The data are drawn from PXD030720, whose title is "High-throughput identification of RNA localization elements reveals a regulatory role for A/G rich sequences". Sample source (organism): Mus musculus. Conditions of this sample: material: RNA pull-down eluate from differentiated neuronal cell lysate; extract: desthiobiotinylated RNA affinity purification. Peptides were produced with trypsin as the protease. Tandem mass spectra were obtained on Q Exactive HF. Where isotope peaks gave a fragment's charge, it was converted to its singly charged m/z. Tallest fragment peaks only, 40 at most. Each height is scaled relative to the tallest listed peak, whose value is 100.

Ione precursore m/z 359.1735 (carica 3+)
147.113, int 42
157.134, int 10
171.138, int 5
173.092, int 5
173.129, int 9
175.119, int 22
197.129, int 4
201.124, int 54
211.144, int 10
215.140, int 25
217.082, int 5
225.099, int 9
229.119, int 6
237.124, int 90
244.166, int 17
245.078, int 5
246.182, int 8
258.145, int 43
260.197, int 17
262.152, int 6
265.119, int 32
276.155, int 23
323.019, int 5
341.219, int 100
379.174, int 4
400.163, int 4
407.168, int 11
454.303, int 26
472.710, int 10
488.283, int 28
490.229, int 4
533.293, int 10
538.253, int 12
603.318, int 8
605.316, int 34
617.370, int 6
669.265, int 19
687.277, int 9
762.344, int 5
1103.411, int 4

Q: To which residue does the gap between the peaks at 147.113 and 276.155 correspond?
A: The gap equals 129.042 and corresponds to glutamate (E), which has a residue mass of 129.043.

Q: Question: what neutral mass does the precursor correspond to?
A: A neutral mass of 1074.499 Da follows from (m/z − 1.00728) × 3.

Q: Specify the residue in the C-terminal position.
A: K, lysine.

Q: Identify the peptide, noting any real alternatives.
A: LEASHFDEK, almost certain, 99%

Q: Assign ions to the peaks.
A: 258.145 [y2-H2O], 147.113 [y1], 215.140 [a2], 276.155 [y2], 538.253 [b5], 472.710 [y8-H2O++], 762.344 [y6], 400.163 [int HFD]

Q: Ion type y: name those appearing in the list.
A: y1, y2 and y6.

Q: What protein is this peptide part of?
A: Probable ATP-dependent RNA helicase DDX49 (Ddx49, Q4FZF3), residues 399 to 407.